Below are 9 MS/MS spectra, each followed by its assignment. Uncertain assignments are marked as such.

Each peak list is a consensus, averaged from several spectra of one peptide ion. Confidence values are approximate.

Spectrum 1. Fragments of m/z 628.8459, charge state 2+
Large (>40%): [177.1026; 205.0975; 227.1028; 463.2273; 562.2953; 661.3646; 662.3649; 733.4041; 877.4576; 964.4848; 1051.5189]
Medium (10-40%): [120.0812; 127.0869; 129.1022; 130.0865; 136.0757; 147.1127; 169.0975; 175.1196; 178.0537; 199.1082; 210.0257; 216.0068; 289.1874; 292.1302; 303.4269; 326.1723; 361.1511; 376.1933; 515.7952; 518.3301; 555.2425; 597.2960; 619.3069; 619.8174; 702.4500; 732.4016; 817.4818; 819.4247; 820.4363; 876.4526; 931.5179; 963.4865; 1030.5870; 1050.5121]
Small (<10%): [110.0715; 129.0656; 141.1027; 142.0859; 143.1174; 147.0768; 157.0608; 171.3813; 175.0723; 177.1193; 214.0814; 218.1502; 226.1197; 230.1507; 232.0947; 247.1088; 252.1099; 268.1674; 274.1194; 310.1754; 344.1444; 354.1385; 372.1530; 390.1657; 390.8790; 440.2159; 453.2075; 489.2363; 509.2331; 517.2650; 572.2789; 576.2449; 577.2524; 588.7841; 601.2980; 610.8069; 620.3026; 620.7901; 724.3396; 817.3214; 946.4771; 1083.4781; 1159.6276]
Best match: PEVNDAITKAAK, 0.99
Share of listed intensity explained: 20%
Bond coverage: 9 of 11
Taxon: Escherichia coli
Assigned peaks:
- 129.10: y_1-H2O
- 130.09: y_1-NH3
- 147.11: y_1
- 199.11: a_2
- 218.15: y_2
- 227.10: b_2
- 289.19: y_3
- 326.17: b_3
- 440.22: b_4
- 515.80: y_10^2
- 518.33: y_5
- 555.24: b_5
- 702.45: y_7
- 817.48: y_8
- 931.52: y_9
- 1030.59: y_10
- 1159.63: y_11

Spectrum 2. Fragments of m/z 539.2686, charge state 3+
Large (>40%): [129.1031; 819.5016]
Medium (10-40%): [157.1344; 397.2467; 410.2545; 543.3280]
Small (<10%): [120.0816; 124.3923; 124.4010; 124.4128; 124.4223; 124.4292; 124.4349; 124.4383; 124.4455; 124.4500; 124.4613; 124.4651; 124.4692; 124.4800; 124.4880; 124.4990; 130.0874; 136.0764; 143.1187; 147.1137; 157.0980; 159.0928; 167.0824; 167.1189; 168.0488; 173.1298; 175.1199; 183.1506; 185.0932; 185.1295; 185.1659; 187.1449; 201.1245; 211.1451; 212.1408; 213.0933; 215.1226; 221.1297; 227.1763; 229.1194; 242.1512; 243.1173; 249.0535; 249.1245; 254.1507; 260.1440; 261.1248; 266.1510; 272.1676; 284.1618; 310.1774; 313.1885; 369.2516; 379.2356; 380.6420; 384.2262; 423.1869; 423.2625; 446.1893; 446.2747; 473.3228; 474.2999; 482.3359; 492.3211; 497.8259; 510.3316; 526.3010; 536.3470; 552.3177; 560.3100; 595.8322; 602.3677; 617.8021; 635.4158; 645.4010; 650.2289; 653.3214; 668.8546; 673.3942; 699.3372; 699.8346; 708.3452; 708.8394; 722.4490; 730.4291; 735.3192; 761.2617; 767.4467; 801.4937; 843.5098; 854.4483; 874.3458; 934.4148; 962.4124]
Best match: MT(+79.97)LSPYLQEVAKR, 0.60 / MTLS(+79.97)PYLQEVAKR, 0.25 / MTLSPY(+79.97)LQEVAKR, 0.05
The site of the modification is ambiguous.
Taxon: Escherichia coli
Assigned peaks for the leading candidate:
- 136.08: Imm-Y
- 175.12: y_1
- 473.32: y_4
- 552.32: y_9^2
- 595.83: y_10^2
- 602.37: y_5
- 730.43: y_6
- 843.51: y_7

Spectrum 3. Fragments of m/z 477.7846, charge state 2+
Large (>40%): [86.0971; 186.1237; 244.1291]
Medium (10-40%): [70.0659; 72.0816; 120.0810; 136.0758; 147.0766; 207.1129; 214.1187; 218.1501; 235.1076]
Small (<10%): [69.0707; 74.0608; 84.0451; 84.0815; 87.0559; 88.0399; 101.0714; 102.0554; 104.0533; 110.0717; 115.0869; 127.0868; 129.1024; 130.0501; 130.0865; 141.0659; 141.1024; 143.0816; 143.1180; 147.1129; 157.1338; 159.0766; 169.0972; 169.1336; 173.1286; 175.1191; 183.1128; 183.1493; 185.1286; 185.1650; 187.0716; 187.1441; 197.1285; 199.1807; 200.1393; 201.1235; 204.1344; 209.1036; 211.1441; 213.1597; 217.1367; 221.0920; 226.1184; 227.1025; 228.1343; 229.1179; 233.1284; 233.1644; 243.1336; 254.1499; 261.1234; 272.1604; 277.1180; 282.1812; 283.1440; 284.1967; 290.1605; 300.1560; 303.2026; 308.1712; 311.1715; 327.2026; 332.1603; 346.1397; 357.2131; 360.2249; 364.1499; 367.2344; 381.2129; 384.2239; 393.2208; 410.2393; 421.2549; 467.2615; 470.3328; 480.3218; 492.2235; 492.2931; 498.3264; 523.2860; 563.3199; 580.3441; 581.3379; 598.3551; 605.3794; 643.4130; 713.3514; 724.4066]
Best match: NVLGLTLPQ, 0.99
Share of listed intensity explained: 56%
Bond coverage: 6 of 8
Taxon: Escherichia coli
Assigned peaks:
- 70.07: Imm-P
- 72.08: Imm-V
- 74.06: Imm-T
- 84.05: Imm-Q-NH3
- 86.10: Imm-L/I
- 87.06: a_1
- 101.07: Imm-Q
- 130.05: y_1-NH3
- 147.08: y_1
- 183.15: int LP-CO
- 185.17: int VL-CO
- 186.12: a_2
- 211.14: int LP
- 213.16: int VL
- 214.12: b_2
- 226.12: y_2-H2O
- 227.10: y_2-NH3
- 244.13: y_2
- 254.15: int GLT-H2O
- 272.16: int GLT
- 284.20: int LGL
- 327.20: b_3
- 357.21: y_3
- 384.22: b_4
- 580.34: b_6-H2O
- 581.34: b_6-H2O isotope
- 598.36: b_6

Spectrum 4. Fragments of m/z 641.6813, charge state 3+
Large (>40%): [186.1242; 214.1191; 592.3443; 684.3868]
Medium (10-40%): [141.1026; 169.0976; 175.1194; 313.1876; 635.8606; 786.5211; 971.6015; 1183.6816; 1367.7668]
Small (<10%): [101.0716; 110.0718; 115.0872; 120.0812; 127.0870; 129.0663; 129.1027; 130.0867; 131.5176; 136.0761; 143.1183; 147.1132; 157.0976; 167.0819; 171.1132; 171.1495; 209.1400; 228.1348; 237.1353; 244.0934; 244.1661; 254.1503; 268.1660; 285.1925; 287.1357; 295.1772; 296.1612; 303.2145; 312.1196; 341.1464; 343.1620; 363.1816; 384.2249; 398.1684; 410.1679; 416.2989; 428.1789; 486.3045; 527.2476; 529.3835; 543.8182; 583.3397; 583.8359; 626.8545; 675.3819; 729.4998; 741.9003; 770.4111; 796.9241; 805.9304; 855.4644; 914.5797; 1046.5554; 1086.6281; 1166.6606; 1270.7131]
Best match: NVVAGDPSPDGQGSLLIKR, 0.99
Share of listed intensity explained: 82%
Bond coverage: 16 of 18
Assigned peaks:
- 101.07: Imm-Q
- 129.07: int AG
- 143.12: int VA-CO
- 171.11: int VA
- 175.12: y_1
- 186.12: a_2
- 214.12: b_2
- 228.13: int VAG
- 244.09: int AGD
- 285.19: a_3
- 295.18: b_3-H2O
- 296.16: b_3-NH3
- 303.21: y_2
- 313.19: b_3
- 341.15: int AGDP
- 343.16: int VAGD
- 384.22: b_4
- 398.17: int PDGQ
- 416.30: y_3
- 486.30: y_9^2
- 529.38: y_4
- 543.82: y_10^2
- 583.34: y_11-H2O^2
- 583.84: y_11-NH3^2
- 592.34: y_11^2
- 626.85: y_12-H2O^2
- 635.86: y_12^2
- 675.38: y_13-H2O^2
- 684.39: y_13^2
- 729.50: y_6
- 741.90: y_14^2
- 770.41: y_15^2
- 786.52: y_7
- 796.92: y_16-H2O^2
- 805.93: y_16^2
- 855.46: y_17^2
- 914.58: y_8
- 971.60: y_9
- 1086.63: y_10
- 1166.66: y_11-NH3
- 1183.68: y_11
- 1270.71: y_12
- 1367.77: y_13

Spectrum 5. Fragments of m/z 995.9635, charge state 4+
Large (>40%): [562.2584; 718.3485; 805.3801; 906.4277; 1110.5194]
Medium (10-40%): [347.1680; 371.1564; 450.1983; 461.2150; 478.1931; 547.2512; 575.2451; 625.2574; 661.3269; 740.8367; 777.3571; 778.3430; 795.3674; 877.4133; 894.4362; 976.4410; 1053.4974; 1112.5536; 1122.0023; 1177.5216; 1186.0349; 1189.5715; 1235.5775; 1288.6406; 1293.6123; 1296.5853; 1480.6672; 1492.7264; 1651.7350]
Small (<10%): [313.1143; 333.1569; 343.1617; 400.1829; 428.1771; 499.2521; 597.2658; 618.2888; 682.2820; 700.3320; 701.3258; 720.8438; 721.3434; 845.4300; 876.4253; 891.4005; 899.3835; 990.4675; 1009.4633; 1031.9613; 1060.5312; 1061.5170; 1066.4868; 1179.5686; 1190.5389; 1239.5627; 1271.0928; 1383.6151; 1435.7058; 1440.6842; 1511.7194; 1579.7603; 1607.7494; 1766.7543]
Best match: NTDFFGLVDGLNFAVQYQGKN(+0.98)GNPSGEGFTSGVTNN(+0.98)GR, 0.90 / NTDFFGLVDGLNFAVQYQGKNGN(+0.98)PSGEGFTSGVTNN(+0.98)GR, 0.05
The site of the modification is ambiguous.
Share of listed intensity explained: 85%
Bond coverage: 29 of 37
Taxon: Escherichia coli
Assigned peaks for the leading candidate:
- 313.11: b_3-H2O
- 333.16: int NFA
- 347.17: y_3
- 371.16: int PSGE
- 400.18: int DGLN
- 428.18: int PSGEG
- 450.20: a_4
- 461.22: y_4
- 478.19: b_4
- 547.25: y_11-NH3^2
- 562.26: y_5
- 575.25: int PSGEGF
- 597.27: a_5
- 625.26: b_5
- 661.33: y_6
- 682.28: b_6
- 700.33: y_7-H2O
- 701.33: y_7-NH3
- 718.35: y_7
- 740.84: y_15^2
- 777.36: b_7-H2O
- 778.34: b_7-NH3
- 795.37: b_7
- 805.38: y_8
- 876.43: b_8-H2O
- 877.41: b_8-NH3
- 894.44: b_8
- 906.43: y_9
- 976.44: y_20^2
- 1009.46: b_9
- 1031.96: y_21-NH3^2
- 1053.50: y_10
- 1066.49: b_10
- 1110.52: y_11
- 1122.00: y_22^2
- 1177.52: y_23-NH3^2
- 1179.57: b_11
- 1186.03: y_23^2
- 1235.58: y_24^2
- 1239.56: y_12
- 1271.09: y_25^2
- 1293.61: b_12
- 1296.59: y_13
- 1383.62: y_14
- 1440.68: b_13
- 1480.67: y_15
- 1511.72: b_14
- 1651.74: y_17
- 1766.75: y_18

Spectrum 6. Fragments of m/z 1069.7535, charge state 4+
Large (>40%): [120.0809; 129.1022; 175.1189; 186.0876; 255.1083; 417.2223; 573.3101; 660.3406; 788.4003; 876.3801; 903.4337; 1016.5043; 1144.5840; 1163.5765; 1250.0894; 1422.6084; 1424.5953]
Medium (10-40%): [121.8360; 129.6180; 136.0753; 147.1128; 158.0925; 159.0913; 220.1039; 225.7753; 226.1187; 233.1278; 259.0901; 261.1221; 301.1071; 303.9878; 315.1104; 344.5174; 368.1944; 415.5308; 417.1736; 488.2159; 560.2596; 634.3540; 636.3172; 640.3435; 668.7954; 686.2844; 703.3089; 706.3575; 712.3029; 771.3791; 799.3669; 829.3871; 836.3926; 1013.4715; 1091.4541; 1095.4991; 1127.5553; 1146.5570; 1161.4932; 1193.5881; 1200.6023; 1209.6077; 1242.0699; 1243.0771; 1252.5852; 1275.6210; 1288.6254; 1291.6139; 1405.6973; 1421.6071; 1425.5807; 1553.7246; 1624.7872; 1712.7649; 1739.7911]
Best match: NASLGEMITNLSGM(+15.99)GVSVPN(+0.98)GFATTADAFNQFLDQSGVNQR, 0.60 / NASLGEMITNLSGM(+15.99)GVSVPNGFATTADAFN(+0.98)QFLDQSGVNQR, 0.30
The site of the modification is ambiguous.
Taxon: Escherichia coli
Assigned peaks for the leading candidate:
- 120.08: Imm-F
- 158.09: a_2
- 175.12: y_1
- 186.09: b_2
- 255.11: b_3-H2O
- 368.19: b_4-H2O
- 417.17: int PN(+0.98)GF
- 417.22: y_3
- 488.22: int PN(+0.98)GFA
- 573.31: y_5
- 660.34: y_6
- 686.28: b_7-NH3
- 703.31: b_7
- 771.38: y_7-NH3
- 788.40: y_7
- 799.37: b_8-NH3
- 903.43: y_8
- 1013.47: b_10-H2O
- 1016.50: y_9
- 1127.56: b_11-NH3
- 1144.58: b_11
- 1146.56: y_10-NH3
- 1163.58: y_10
- 1250.09: y_23^2
- 1288.63: b_13
- 1291.61: y_11
- 1405.70: y_12

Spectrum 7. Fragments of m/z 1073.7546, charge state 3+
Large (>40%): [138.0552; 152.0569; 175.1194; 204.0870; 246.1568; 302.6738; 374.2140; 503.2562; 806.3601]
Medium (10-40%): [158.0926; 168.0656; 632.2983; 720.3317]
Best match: NASNDGSEGM(+15.99)LGAGTGM(+15.99)DANGGN(+0.98)GNMSSEEQAR, 0.20 / NASNDGSEGM(+15.99)LGAGTGM(+15.99)DAN(+0.98)GGNGNMSSEEQAR, 0.15 / NASN(+0.98)DGSEGMLGAGTGM(+15.99)DANGGNGNM(+15.99)SSEEQAR, 0.05 / NASN(+0.98)DGSEGM(+15.99)LGAGTGMDANGGNGNM(+15.99)SSEEQAR, 0.05 / something else, 0.55
The site of the modification is ambiguous.
Assigned peaks for the leading candidate:
- 158.09: a_2
- 175.12: y_1
- 246.16: y_2
- 374.21: y_3
- 503.26: y_4
- 632.30: y_5
- 806.36: y_7

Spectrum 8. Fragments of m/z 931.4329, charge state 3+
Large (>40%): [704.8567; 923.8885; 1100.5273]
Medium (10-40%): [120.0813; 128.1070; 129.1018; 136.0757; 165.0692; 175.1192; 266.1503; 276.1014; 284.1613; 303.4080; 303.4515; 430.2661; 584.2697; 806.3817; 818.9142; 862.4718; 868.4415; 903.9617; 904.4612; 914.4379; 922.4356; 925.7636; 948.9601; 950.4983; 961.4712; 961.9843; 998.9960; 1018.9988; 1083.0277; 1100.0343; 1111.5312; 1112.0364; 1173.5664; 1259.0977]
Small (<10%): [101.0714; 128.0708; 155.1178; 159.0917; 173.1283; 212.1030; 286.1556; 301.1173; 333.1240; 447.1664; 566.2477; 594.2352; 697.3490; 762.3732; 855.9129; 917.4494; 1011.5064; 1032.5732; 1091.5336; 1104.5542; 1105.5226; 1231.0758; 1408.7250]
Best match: M(+15.99)QGNFYNDAVIDPYMLERAEIMR, 0.99
Share of listed intensity explained: 47%
Bond coverage: 12 of 22
Assigned peaks:
- 101.07: Imm-Q
- 120.08: Imm-F
- 136.08: Imm-Y
- 175.12: y_1
- 212.10: b_2-CH4SO
- 276.10: b_2
- 301.12: int NDA
- 333.12: b_3
- 447.17: b_4
- 566.25: a_5
- 594.24: b_5
- 704.86: y_11^2
- 762.37: y_12^2
- 818.91: y_13^2
- 868.44: y_14^2
- 903.96: y_15^2
- 904.46: y_7
- 925.76: precursor-NH3^3
- 961.47: y_16^2
- 961.98: y_16^2 isotope
- 1091.53: y_18-NH3^2
- 1100.03: y_18^2
- 1100.53: y_18^2 isotope
- 1173.57: y_19^2
- 1259.10: y_21^2
- 1408.73: y_11

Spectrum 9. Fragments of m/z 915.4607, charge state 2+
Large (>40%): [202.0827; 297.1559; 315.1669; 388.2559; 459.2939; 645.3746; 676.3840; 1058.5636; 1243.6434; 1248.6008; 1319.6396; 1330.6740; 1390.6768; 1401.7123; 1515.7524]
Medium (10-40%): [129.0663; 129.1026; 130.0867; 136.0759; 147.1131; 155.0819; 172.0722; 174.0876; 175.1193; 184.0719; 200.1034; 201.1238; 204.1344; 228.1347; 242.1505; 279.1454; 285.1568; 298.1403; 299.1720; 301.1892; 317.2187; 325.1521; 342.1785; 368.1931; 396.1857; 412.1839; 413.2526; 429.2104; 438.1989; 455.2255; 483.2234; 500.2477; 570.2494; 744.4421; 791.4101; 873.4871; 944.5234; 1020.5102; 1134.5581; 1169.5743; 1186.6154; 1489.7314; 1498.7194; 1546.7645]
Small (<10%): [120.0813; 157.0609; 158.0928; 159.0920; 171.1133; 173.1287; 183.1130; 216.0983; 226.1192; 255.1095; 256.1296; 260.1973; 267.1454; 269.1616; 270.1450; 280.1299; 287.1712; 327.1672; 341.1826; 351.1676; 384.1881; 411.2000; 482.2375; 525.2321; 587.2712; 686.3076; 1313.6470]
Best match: NSLNASGQNAEVWAAGLK, 0.99
Share of listed intensity explained: 59%
Bond coverage: 16 of 17
Assigned peaks:
- 129.07: int AG
- 129.10: y_1-H2O
- 130.09: y_1-NH3
- 147.11: y_1
- 159.09: Imm-W
- 171.11: int GL
- 173.13: int SL-CO
- 174.09: a_2
- 183.11: int SL-H2O
- 184.07: b_2-H2O
- 200.10: int AAG
- 201.12: int SL
- 202.08: b_2
- 216.10: int ASG
- 228.13: int LN
- 242.15: int AGL
- 260.20: y_2
- 287.17: a_3
- 297.16: b_3-H2O
- 298.14: b_3-NH3
- 299.17: int LNA
- 315.17: b_3
- 317.22: y_3
- 388.26: y_4
- 411.20: b_4-H2O
- 412.18: b_4-NH3
- 429.21: b_4
- 459.29: y_5
- 482.24: b_5-H2O
- 483.22: b_5-NH3
- 500.25: b_5
- 570.25: b_6-NH3
- 645.37: y_6
- 744.44: y_7
- 873.49: y_8
- 944.52: y_9
- 1058.56: y_10
- 1186.62: y_11
- 1243.64: y_12
- 1313.65: y_13-NH3
- 1330.67: y_13
- 1401.71: y_14
- 1498.72: y_15-NH3
- 1515.75: y_15

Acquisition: Sample source (organism): Escherichia coli. Dissociation method: HCD.